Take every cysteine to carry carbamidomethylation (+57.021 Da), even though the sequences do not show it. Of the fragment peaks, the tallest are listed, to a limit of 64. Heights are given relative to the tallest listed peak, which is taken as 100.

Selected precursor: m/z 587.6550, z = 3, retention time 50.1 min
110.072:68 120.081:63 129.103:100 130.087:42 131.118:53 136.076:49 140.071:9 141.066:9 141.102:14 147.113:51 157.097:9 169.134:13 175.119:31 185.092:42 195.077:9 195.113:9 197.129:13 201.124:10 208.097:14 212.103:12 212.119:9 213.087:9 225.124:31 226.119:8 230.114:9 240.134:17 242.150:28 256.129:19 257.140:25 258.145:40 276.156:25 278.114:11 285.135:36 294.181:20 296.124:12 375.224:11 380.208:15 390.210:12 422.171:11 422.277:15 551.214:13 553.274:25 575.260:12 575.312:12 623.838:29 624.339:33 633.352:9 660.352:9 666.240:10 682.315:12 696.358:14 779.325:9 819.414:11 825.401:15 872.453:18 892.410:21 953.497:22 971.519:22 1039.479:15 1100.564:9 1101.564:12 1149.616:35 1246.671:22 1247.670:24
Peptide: IQTTAPPVKESSFVEK
Est. probability: 99%
Modifications: none
Chemical formula: C79H129N19O26
Precursor error: +4.3 ppm
Bonds covered: 9 of 15
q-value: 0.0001
Organism: Mus musculus
Order not fixed by the main ion series: I1-Q2, T3-A5, P7-V8, S11-F13
Annotation:
| m/z | ion |
|---|---|
| 147.113 | y1 +K |
| 276.156 | y2 +E |
| 375.224 | y3 +V |
| 696.358 | y6 +SSF |
| 825.401 | y7 +E |
| 953.497 | y8 +K |
| 1149.616 | y10 +PV |
| 575.312 | y10^2 |
| 1246.671 | y11 +P |
| 623.838 | y11^2 |
| 242.150 | b2 +IQ |
| 129.103 | y1-18 |
| 130.087 | y1-17 |
| 258.145 | y2-18 |
| 225.124 | b2-17 |
| 294.181 | int PPV |
| 422.277 | int PPVK |
| 120.081 | immonium F |
| 624.339 | y11^2 iso1 |
| 1247.670 | y11 iso1 |

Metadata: Material from Mus musculus was analysed. Experimental condition: strain: C57BL/6J; material: isolated lung alveolar type 2 cells; genotype: Sftpc I73T knock-in (I73T/CreERT). Cleaved with trypsin. MS2 spectra: HCD, acquired on Q Exactive HF.